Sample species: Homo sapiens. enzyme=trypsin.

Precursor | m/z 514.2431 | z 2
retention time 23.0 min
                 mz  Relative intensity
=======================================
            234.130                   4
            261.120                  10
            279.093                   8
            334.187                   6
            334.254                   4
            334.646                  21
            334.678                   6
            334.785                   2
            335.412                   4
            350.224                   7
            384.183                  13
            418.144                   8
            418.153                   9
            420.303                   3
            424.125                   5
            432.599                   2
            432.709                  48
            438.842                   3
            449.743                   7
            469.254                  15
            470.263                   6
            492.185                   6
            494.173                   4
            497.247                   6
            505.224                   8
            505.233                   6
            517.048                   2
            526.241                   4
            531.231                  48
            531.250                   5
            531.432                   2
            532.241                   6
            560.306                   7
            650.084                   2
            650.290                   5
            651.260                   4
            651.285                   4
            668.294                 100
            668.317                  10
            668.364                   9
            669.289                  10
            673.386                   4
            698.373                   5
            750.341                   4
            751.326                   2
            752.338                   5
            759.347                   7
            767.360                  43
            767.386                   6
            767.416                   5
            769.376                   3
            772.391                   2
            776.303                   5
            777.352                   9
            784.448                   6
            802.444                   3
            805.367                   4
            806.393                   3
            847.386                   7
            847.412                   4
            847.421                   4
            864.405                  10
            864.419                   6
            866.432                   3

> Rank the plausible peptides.
- YPVHIY[Phospho]R [secure, 99%]

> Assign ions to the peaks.
418.153 → y2
531.231 → y3
668.294 → y4
334.646 → y4²⁺
767.360 → y5
384.183 → y5²⁺
864.419 → y6
432.709 → y6²⁺
261.120 → b2
497.247 → b4
651.260 → y4-NH3
750.341 → y5-NH3
847.386 → y6-NH3
469.254 → a4
505.233 → precursor-H2O²⁺
334.187 → internal PVH

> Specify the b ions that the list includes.
b2 and b4.

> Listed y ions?
y2, y3, y4, y5 and y6.